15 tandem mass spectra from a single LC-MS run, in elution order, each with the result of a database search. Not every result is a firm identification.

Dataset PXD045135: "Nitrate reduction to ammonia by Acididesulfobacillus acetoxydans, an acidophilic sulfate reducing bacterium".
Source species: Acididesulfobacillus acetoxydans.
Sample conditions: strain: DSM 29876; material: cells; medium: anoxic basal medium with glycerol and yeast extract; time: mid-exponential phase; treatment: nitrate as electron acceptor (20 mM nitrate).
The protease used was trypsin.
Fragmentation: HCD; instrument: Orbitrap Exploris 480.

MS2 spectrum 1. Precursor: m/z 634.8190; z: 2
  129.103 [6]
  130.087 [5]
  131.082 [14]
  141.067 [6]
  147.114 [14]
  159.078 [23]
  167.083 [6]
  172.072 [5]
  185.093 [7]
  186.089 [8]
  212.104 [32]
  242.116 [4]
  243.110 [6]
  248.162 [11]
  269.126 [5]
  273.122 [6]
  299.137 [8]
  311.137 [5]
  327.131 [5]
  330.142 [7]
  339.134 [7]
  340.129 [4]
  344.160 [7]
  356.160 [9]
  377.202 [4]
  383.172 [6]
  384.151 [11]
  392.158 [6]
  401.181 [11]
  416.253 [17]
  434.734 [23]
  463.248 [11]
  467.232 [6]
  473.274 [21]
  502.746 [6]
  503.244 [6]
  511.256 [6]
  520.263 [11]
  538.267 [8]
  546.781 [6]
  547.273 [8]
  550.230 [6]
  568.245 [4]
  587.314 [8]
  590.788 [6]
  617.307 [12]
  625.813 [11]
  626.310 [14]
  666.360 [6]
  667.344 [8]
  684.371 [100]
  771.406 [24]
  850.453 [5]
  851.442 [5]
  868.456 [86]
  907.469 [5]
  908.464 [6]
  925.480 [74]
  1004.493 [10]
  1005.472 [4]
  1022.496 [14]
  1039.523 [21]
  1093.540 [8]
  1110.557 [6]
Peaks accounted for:
y1-H2O	129.10
y1-NH3	130.09
a2	131.08
b2-H2O	141.07
y1	147.11
b2	159.08
internal PS-H2O	167.08
internal NG	172.07
internal PS	185.09
internal AN	186.09
b3-H2O	212.10
internal GPS	242.12
internal ANG	243.11
y2	248.16
internal NGP	269.13
internal SAN	273.12
internal SPN	299.14
b4-NH3	327.13
internal SANG	330.14
b4	344.16
internal NGPS	356.16
y8-H2O²⁺	377.20
b5-H2O	383.17
b5-NH3	384.15
b5	401.18
y4	416.25
y9²⁺	434.73
y10²⁺	463.25
y5	473.27
y11-H2O²⁺	511.26
y11²⁺	520.26
internal PNGPAT	538.27
y12-H2O²⁺	546.78
y12-NH3²⁺	547.27
b7-NH3	568.25
y6	587.31
y13-NH3²⁺	590.79
p-H2O²⁺	625.81
p-NH3²⁺	626.31
y7-H2O	666.36
y7-NH3	667.34
y7	684.37
y8	771.41
y9-H2O	850.45
y9	868.46
y10-H2O	907.47
y10	925.48
y11-NH3	1022.50
y11	1039.52
y12-NH3	1093.54
y12	1110.56
Assignment: ASANGPSPNGPATK (prob. 0.99)

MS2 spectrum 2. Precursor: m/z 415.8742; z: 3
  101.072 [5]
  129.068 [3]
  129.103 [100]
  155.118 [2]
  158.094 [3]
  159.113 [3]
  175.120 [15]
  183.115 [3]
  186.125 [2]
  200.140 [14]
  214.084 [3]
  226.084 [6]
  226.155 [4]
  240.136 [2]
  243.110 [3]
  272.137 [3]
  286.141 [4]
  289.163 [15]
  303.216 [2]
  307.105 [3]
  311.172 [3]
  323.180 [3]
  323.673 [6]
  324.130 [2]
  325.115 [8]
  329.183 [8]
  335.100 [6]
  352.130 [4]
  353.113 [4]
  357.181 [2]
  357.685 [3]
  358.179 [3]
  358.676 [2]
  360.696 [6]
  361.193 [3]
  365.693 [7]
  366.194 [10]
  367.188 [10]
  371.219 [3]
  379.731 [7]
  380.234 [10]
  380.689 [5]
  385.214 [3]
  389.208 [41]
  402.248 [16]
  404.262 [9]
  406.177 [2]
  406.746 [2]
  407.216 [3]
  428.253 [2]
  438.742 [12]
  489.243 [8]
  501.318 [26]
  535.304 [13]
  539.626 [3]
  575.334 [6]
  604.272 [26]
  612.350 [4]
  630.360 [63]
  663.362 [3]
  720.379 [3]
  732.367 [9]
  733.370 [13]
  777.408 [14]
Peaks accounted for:
imm. Q	101.07
y1-NH3	158.09
y1	175.12
b2	226.08
internal GGQ	243.11
y2	303.22
y5-H2O²⁺	323.18
y5-NH3²⁺	323.67
b4-H2O	352.13
b4-NH3	353.11
y6²⁺	360.70
internal MTK	361.19
y7²⁺	389.21
y3	404.26
y8²⁺	438.74
y4	535.30
y5	663.36
y6	720.38
y7	777.41
Assignment: [-18.0106]-ENGSVGGQMTKR (prob. 0.70)

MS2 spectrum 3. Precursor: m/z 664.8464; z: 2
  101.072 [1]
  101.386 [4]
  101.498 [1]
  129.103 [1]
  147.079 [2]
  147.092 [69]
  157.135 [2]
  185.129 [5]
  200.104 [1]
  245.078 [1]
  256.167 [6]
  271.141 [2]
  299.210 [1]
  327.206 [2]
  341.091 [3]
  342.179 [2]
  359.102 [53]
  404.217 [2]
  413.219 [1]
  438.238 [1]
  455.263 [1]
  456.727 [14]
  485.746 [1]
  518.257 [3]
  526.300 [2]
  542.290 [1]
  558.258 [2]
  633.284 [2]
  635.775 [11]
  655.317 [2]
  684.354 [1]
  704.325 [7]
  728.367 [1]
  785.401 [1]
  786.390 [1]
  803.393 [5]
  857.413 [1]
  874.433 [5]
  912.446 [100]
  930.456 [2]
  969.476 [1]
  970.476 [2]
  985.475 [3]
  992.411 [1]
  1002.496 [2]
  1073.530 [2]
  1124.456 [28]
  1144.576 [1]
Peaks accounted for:
imm. Q	101.07
y1	147.08
a2	157.14
b2	185.13
b3	256.17
a4	299.21
b4	327.21
y3	404.22
b5-NH3	438.24
b5	455.26
y4	518.26
b6	526.30
y5	633.28
y6	704.33
y7	803.39
y8-NH3	857.41
y8	874.43
y9-NH3	985.48
y9	1002.50
y10	1073.53
y11	1144.58
Assignment: LAAAQAVAN[+0.9840]NKEQ (prob. 0.80); or LAAAQAVANN[+0.9840]KEQ (prob. 0.10)
Positional isomers that this scan does not fully resolve.

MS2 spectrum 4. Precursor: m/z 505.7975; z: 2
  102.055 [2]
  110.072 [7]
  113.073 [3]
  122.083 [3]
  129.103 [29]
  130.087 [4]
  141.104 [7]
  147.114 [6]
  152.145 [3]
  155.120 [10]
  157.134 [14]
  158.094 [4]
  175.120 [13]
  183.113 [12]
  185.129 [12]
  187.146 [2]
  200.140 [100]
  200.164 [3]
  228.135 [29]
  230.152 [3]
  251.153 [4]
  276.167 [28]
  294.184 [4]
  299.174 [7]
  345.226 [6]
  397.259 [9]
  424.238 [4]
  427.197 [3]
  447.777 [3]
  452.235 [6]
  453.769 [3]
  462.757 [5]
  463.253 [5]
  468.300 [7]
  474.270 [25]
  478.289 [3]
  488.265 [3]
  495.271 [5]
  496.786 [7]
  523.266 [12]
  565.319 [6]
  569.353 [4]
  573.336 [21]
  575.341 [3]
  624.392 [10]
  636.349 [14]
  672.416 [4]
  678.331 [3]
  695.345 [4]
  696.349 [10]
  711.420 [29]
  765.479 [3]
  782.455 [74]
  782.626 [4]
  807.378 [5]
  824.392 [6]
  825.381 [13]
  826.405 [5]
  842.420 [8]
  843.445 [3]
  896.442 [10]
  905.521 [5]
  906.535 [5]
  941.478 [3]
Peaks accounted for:
imm. H	110.07
y1-H2O	129.10
y1-NH3	130.09
y1	147.11
internal IA-CO	157.13
internal IA	185.13
a2	200.14
b2	228.14
internal HI	251.15
b3	299.17
y3	397.26
y4	468.30
p-NH3²⁺	496.79
y6	624.39
y7	711.42
y8	782.46
Assignment: NIASGVAHIK picked at isotope +1 (prob. 0.99)

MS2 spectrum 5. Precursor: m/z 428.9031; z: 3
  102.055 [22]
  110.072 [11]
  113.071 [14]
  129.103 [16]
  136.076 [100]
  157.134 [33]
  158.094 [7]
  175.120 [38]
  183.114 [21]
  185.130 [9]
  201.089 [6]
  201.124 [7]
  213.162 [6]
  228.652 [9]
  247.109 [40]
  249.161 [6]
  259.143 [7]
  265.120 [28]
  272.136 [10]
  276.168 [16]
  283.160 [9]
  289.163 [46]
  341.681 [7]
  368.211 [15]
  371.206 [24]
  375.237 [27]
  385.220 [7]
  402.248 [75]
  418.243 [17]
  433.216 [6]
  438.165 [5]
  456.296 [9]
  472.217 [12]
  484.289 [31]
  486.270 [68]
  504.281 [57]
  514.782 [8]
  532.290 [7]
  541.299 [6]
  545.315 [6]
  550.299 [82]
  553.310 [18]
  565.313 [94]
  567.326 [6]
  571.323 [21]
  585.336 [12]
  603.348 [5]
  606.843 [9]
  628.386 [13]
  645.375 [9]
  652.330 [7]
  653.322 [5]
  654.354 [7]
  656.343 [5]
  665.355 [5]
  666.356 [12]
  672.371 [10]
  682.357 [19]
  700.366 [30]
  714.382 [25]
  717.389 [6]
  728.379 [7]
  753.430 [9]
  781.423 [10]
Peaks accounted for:
imm. E	102.06
y1-NH3	158.09
y1	175.12
y2-NH3	259.14
y2	276.17
b6²⁺	341.68
b3	371.21
y3	375.24
internal RDL	385.22
a4	456.30
b4	484.29
y4-H2O	486.27
y4	504.28
b5-H2O	553.31
b5	571.32
y5-H2O	585.34
y5	603.35
b6	682.36
y6	714.38
a7	753.43
b7	781.42
Assignment: VRDLSE[-18.0106]VEVTR (prob. 0.80)

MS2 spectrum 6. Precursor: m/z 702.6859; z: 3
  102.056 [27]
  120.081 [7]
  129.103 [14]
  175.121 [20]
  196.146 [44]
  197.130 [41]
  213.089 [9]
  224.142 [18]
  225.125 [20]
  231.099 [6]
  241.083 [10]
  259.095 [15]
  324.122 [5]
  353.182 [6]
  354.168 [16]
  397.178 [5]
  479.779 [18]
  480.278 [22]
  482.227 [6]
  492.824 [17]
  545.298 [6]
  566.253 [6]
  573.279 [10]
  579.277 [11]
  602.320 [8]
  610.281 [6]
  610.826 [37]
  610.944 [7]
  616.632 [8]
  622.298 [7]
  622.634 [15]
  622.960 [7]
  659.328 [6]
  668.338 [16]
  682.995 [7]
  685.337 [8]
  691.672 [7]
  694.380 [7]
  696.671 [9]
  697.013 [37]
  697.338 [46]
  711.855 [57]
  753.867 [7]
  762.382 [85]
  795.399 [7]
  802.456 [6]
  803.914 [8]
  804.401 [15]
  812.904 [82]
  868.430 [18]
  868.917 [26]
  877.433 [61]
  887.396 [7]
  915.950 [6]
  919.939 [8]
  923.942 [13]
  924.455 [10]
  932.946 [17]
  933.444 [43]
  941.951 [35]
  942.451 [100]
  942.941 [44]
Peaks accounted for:
imm. E	102.06
imm. F	120.08
y1	175.12
internal E[-18.0106]T	213.09
b2-H2O	224.14
b2-NH3	225.13
internal EE[-18.0106]	241.08
b3-H2O	353.18
b3-NH3	354.17
y7²⁺	479.78
b4	482.23
y4	545.30
b5-NH3	566.25
y9-NH3²⁺	602.32
y9²⁺	610.83
y15³⁺	622.30
y15³⁺+i	622.63
y10-H2O²⁺	659.33
y10²⁺	668.34
p-H2O³⁺	696.67
p-NH3³⁺	697.01
y11²⁺	711.86
y12-NH3²⁺	753.87
y12²⁺	762.38
y6	802.46
y13-NH3²⁺	804.40
y13²⁺	812.90
y14²⁺	868.43
y15-H2O²⁺	923.94
y15²⁺	932.95
Assignment: QIEE[-18.0106]TTSDFDREKLQER (prob. 0.65); or QIE[-18.0106]ETTSDFDREKLQER (prob. 0.20)
Positional isomers that this scan does not fully resolve.

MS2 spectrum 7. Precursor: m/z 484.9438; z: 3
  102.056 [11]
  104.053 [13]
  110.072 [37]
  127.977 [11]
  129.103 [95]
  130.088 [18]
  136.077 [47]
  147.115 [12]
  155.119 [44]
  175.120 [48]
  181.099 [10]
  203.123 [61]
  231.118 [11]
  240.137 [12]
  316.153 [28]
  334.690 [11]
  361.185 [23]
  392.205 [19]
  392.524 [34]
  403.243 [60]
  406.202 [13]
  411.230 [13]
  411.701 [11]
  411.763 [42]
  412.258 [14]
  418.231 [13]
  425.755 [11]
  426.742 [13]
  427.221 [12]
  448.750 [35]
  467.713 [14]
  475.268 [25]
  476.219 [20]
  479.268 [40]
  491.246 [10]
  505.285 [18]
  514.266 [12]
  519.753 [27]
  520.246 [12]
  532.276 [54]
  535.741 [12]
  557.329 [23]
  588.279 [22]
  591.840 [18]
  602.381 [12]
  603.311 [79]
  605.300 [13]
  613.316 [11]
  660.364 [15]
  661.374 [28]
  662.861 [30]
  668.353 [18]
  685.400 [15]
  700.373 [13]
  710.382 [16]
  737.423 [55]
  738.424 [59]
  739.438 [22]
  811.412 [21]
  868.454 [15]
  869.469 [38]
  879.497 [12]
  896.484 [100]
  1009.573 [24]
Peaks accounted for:
imm. E	102.06
y1	175.12
internal SDL	316.15
y7²⁺	392.21
b8²⁺	425.76
b4-NH3	427.22
y8²⁺	448.75
p-NH3³⁺	479.27
y9²⁺	505.29
y4-H2O	514.27
y4	532.28
b5	557.33
y5	603.31
y12²⁺	662.86
y6	700.37
y8	896.48
y9	1009.57
Assignment: KSDLILT[-18.0106]PAEVER (prob. 0.90)

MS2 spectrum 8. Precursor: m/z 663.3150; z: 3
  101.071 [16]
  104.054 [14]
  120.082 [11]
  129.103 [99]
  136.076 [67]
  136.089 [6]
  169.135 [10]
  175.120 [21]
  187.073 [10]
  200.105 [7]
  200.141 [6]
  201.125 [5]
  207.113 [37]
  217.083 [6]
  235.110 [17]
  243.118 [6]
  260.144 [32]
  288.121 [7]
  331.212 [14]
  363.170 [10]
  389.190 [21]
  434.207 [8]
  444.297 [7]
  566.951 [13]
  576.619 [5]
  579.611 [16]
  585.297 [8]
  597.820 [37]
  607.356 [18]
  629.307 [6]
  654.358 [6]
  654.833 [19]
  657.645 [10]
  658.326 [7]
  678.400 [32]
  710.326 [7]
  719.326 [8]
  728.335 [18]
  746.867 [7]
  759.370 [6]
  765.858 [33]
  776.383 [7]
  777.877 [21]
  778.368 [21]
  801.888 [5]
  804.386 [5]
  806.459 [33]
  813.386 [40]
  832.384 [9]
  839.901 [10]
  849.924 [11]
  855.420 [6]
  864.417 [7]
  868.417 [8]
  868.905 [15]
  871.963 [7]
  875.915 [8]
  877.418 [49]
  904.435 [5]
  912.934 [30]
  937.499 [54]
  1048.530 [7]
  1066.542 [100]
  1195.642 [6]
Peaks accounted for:
imm. Q	101.07
imm. F	120.08
imm. Y	136.08
internal GAA	200.11
a2	207.11
b2	235.11
b3	363.17
b4	434.21
p-NH3³⁺	657.65
y15-H2O²⁺	719.33
y15²⁺	728.34
y16²⁺	777.88
y17-H2O²⁺	804.39
y17²⁺	813.39
y18-H2O²⁺	868.42
y18-NH3²⁺	868.91
y18²⁺	877.42
y19-NH3²⁺	904.44
y19²⁺	912.93
Assignment: YAQAVQSAAQGAAFKPVGEG with a calcium ion in place of two protons (+37.947 Da); the site is not settled (prob. 0.40)

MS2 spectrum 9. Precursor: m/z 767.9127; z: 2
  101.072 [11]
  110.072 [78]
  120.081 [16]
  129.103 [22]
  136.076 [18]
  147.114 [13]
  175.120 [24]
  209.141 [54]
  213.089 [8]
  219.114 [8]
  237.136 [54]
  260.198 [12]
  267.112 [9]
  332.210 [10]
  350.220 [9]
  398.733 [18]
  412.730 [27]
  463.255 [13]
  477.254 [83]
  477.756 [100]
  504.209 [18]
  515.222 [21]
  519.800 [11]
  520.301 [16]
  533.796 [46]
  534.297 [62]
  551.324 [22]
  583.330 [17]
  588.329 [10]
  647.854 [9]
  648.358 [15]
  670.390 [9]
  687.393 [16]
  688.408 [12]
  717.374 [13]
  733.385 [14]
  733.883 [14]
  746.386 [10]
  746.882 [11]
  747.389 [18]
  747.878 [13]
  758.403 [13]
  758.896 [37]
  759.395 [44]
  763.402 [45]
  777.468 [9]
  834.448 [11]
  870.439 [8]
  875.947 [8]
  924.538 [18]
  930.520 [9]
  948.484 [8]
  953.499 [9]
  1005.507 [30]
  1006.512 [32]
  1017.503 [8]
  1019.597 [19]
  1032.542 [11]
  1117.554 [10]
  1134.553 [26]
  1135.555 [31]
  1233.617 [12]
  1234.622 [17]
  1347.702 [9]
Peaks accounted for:
imm. Q	101.07
imm. F	120.08
y1	175.12
b4	515.22
p-H2O²⁺	758.40
p-NH3²⁺	758.90
p-NH3²⁺+i	759.40
y6	777.47
b7	870.44
b8	1017.50
y8	1019.60
Assignment: NREDEILFQTLR picked at isotope +1 (prob. 0.45)

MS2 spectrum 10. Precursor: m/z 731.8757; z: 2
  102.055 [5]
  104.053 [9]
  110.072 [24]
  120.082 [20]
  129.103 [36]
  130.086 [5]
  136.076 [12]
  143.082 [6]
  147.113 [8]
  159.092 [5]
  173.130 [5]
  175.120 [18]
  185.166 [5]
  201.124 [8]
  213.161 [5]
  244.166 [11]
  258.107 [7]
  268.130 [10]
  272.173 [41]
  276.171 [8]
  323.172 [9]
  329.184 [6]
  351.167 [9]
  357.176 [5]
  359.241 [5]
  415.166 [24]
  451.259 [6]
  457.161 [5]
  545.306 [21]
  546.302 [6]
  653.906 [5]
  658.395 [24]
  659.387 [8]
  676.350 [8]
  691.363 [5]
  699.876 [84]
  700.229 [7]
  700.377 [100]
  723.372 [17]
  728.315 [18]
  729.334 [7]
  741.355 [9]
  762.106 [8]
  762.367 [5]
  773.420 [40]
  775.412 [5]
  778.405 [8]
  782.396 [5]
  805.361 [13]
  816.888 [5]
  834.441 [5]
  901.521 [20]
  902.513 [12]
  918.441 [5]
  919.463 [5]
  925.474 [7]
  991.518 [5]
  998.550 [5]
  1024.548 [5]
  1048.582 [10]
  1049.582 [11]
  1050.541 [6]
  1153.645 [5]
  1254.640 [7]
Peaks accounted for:
imm. E	102.06
imm. M	104.05
imm. F	120.08
y1	175.12
internal GEA	258.11
b3	268.13
b4-CH4SO	351.17
y3	359.24
b4	415.17
y8²⁺	451.26
y5	545.31
y6	658.40
p-CH4SO²⁺	699.88
p-CH4SO²⁺+i	700.38
b7-CH4SO	741.36
y7	773.42
b7	805.36
y8	901.52
b8	918.44
y9	1048.58
y9+i	1049.58
Assignment: IN[-17.0265]GM[+15.9949]FKDIGEALR (prob. 0.70)

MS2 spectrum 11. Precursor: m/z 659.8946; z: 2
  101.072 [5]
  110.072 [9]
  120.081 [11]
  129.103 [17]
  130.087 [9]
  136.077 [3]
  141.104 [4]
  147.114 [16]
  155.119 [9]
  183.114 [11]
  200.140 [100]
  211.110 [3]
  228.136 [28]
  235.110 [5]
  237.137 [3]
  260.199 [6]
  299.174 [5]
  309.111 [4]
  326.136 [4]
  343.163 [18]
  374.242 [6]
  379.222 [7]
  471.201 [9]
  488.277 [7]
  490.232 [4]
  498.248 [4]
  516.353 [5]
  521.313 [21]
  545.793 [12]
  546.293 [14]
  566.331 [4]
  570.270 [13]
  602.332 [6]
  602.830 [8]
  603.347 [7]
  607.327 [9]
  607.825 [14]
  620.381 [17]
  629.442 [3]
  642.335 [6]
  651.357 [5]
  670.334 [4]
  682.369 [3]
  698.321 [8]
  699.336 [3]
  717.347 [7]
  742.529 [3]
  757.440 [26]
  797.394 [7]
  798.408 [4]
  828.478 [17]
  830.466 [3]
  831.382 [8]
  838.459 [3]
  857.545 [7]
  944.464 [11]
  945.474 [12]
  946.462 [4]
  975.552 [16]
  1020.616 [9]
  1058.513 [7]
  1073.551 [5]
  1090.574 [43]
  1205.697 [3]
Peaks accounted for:
imm. Q	101.07
y1-H2O	129.10
y1-NH3	130.09
imm. Y	136.08
y1	147.11
b3	299.17
y5	516.35
y10-NH3²⁺	566.33
y11²⁺	603.35
y6	629.44
y7	742.53
y8	857.55
y9	1020.62
y11	1205.70
Assignment: LGQYDLLAGLKK (prob. 0.90)

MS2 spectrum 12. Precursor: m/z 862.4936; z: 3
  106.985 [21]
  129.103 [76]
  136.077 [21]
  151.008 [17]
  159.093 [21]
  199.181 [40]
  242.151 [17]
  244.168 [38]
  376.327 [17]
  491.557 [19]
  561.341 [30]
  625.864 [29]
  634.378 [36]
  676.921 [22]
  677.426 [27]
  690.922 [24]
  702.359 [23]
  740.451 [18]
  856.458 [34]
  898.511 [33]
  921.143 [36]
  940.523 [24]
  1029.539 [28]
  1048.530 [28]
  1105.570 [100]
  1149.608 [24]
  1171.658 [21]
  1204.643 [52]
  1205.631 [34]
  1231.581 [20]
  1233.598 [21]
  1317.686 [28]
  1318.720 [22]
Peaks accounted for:
y1-H2O	129.10
a2	199.18
internal IQ	242.15
y2	244.17
b10-H2O²⁺	561.34
b11-NH3²⁺	625.86
b11²⁺	634.38
b12²⁺	690.92
b13²⁺	740.45
p-NH3³⁺	856.46
b8	898.51
b17²⁺	940.52
y9	1048.53
y10	1105.57
y11	1204.64
y12	1317.69
Assignment: LLTERLGDKIQLVGDDLFVTNPK picked at isotope +1 (prob. 0.90)

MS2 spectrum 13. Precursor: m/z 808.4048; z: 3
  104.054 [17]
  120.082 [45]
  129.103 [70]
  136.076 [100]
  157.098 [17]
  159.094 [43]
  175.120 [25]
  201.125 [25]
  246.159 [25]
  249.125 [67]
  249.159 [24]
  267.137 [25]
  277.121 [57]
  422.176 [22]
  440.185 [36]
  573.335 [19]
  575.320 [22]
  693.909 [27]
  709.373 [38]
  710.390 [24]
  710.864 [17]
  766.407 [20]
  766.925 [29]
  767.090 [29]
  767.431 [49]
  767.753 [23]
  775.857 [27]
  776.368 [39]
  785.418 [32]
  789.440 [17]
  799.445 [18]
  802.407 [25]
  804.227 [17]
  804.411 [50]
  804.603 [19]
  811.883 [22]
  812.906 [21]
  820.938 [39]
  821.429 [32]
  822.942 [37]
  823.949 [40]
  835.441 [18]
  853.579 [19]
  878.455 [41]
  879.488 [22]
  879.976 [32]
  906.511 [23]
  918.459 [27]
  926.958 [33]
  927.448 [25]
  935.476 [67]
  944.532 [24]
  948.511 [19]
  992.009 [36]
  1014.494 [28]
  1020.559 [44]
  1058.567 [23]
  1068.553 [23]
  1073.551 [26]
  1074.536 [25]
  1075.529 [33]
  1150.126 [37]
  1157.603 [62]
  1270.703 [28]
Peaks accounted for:
imm. F	120.08
imm. Y	136.08
y1	175.12
internal LS	201.13
y2	246.16
a2	249.13
b2	277.12
b3-H2O	422.18
b3	440.19
y5	575.32
y14²⁺	785.42
p-NH3³⁺	802.41
y15²⁺	820.94
y16²⁺	878.46
y8	906.51
y17-NH3²⁺	926.96
y17²⁺	935.48
y18²⁺	992.01
y9	1020.56
y19²⁺	1073.55
y10	1157.60
y11	1270.70
Assignment: EFYINDAGNQIHNFALSLEAR picked at isotope +1 (prob. 0.99)

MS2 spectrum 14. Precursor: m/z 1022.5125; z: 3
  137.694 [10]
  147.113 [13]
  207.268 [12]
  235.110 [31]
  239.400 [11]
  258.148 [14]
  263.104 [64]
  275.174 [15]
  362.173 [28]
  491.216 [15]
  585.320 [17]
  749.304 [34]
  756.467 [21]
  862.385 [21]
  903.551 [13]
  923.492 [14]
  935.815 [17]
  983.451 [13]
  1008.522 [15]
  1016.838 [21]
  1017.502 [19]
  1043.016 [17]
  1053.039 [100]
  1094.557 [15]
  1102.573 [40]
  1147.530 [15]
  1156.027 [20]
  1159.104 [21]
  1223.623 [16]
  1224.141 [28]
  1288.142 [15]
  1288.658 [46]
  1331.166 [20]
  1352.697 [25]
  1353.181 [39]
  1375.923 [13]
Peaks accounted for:
y1	147.11
a2	235.11
y2-NH3	258.15
b2	263.10
y2	275.17
b3	362.17
b4	491.22
y10²⁺	585.32
b6	749.30
y7	756.47
b7	862.39
y8	903.55
p-NH3³⁺	1016.84
y19²⁺	1053.04
y20²⁺	1102.57
y21²⁺	1159.10
y22²⁺	1223.62
y23²⁺	1288.14
y24²⁺	1352.70
Assignment: DFVEEEIVPLASVTDETHEFPLASIQK and a sodium ion in place of a proton (+21.982 Da), position not fixed by the fragments (prob. 0.40)

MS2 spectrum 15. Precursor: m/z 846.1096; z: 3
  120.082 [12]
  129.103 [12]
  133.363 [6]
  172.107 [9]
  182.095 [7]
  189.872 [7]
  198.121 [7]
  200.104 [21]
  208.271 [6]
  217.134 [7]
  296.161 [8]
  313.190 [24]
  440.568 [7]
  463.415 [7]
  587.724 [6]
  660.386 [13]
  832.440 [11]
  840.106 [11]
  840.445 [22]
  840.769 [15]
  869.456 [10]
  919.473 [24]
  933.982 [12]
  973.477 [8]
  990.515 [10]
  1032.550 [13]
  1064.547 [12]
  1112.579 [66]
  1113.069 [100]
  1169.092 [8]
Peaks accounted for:
imm. F	120.08
a2	172.11
b2-H2O	182.10
b2	200.10
b3-NH3	296.16
b3	313.19
y5	660.39
y7	832.44
p-H2O³⁺	840.11
p-NH3³⁺	840.45
y16²⁺	869.46
y8	919.47
y17²⁺	933.98
y18²⁺	990.52
y9	1032.55
y20²⁺	1112.58
Assignment: QALPFLEGAEDVLVLSGDQPLFR, carrying a sodium ion in place of a proton (+21.982 Da) at an undetermined site (prob. 0.40)